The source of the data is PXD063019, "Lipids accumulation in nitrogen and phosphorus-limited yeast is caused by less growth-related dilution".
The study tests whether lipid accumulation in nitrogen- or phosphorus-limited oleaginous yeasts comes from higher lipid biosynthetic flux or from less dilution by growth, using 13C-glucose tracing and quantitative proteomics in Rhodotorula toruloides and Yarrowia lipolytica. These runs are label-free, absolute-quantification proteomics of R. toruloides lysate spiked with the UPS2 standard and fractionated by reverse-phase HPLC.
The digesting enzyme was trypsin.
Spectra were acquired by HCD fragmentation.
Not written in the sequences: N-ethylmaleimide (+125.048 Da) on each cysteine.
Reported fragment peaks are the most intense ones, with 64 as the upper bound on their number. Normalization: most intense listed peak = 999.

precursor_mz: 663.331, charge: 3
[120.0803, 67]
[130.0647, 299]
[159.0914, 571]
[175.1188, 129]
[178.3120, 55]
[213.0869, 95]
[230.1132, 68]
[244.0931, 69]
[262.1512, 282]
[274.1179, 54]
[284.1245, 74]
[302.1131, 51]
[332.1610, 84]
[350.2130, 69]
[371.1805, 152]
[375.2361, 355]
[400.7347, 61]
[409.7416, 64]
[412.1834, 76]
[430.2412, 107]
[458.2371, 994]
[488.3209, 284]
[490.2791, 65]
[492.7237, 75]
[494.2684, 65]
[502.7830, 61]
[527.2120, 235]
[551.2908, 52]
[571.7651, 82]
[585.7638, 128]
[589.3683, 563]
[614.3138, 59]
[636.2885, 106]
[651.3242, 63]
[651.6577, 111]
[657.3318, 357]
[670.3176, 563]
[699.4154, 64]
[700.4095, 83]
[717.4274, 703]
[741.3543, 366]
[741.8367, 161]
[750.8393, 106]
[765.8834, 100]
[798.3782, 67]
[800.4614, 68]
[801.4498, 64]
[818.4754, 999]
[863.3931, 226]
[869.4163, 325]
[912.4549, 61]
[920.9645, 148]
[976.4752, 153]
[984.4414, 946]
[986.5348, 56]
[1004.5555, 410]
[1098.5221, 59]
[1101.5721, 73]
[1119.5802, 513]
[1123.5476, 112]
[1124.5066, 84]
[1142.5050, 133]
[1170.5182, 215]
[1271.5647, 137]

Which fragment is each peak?
175.1188 y1+
262.1512 y2+
375.2361 y3+
488.3209 y4+
589.3683 y5+
717.4274 y6+
818.4754 y7+
409.7416 y7++
1004.5555 y8+
502.7830 y8++
1119.5802 y9+
765.8834 y13++
458.2371 b4+
670.3176 b6+
741.3543 b7+
371.1805 b7++
869.4163 b8+
984.4414 b9+
492.7237 b9++
1170.5182 b10+
585.7638 b10++
1271.5647 b11+
636.2885 b11++
750.8393 b13++
699.4154 y6-H2O+
350.2130 y6-H2O++
800.4614 y7-H2O+
801.4498 y7-NH3+
400.7347 y7-H2O++
494.2684 y8-NH3++
1101.5721 y9-H2O+
551.2908 y9-H2O++
651.3242 y11-NH3++
741.8367 b13-H2O++
798.3782 b14-H2O++
430.2412 a4+
657.3318 parent-H2O+++
213.0869 internal PD
230.1132 internal TQ
244.0931 internal QD
274.1179 internal DW-CO
284.1245 internal PDA
302.1131 internal DW
412.1834 internal PDAQ
527.2120 internal PDAQD
159.0914 imm(W)

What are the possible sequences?
RDSVPDAQDWTQTILSR, probability 0.99